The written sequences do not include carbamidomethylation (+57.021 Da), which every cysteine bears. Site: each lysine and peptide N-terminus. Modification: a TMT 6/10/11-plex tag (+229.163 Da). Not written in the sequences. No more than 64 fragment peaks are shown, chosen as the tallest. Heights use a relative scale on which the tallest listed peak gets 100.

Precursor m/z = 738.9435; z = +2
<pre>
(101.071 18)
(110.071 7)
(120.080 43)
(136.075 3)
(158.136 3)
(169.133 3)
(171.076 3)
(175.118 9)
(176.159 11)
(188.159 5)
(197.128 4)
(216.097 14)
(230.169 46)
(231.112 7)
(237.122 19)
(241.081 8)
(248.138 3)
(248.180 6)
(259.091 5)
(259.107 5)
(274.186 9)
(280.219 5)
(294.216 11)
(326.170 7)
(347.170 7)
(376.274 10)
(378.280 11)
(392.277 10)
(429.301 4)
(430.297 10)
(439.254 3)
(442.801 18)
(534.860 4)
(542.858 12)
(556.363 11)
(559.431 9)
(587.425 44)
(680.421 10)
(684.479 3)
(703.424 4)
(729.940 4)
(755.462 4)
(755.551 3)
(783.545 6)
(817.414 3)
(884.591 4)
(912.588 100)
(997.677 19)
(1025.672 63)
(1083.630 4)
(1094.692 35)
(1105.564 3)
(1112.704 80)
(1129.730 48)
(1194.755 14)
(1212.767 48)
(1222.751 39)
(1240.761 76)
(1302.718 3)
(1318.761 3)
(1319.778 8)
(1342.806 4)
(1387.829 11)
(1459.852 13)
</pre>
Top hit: KPVELSQFA
Certainty: firm, 99%
Calculated monoisotopic mass: 1475.8754 Da
Intensity explained: 70%
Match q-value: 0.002
Taxon: Nematostella vectensis
Order not fixed by the main ion series: none
Fragment annotation:
<pre>
(101.071 18) immonium Q
(110.071 7) none
(120.080 43) immonium F
(136.075 3) none
(158.136 3) none
(169.133 3) int PV-28
(171.076 3) none
(175.118 9) none
(176.159 11) none
(188.159 5) none
(197.128 4) int PV
(216.097 14) int SQ
(230.169 46) intact tag
(231.112 7) none
(237.122 19) y2
(241.081 8) none
(248.138 3) none
(248.180 6) none
(259.091 5) none
(259.107 5) none
(274.186 9) none
(280.219 5) none
(294.216 11) none
(326.170 7) int PVE
(347.170 7) y3-18
(376.274 10) none
(378.280 11) none
(392.277 10) none
(429.301 4) none
(430.297 10) none
(439.254 3) int PVEL
(442.801 18) none
(534.860 4) none
(542.858 12) none
(556.363 11) none
(559.431 9) a1
(587.425 44) b1
(680.421 10) none
(684.479 3) b2
(703.424 4) none
(729.940 4) p-18(2+)
(755.462 4) none
(755.551 3) a3
(783.545 6) b3
(817.414 3) none
(884.591 4) a4
(912.588 100) b4
(997.677 19) a5
(1025.672 63) b5
(1083.630 4) none
(1094.692 35) b6-18
(1105.564 3) none
(1112.704 80) b6
(1129.730 48) none
(1194.755 14) none
(1212.767 48) a7
(1222.751 39) b7-18
(1240.761 76) b7
(1302.718 3) none
(1318.761 3) none
(1319.778 8) none
(1342.806 4) none
(1387.829 11) b8
(1459.852 13) none
</pre>

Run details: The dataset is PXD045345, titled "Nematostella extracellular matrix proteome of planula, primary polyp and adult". Source organism: Nematostella vectensis. Experimental condition: material: decellularized mesoglea (extracellular matrix). Protease for the digest: trypsin. Tandem mass spectra were obtained on Q Exactive.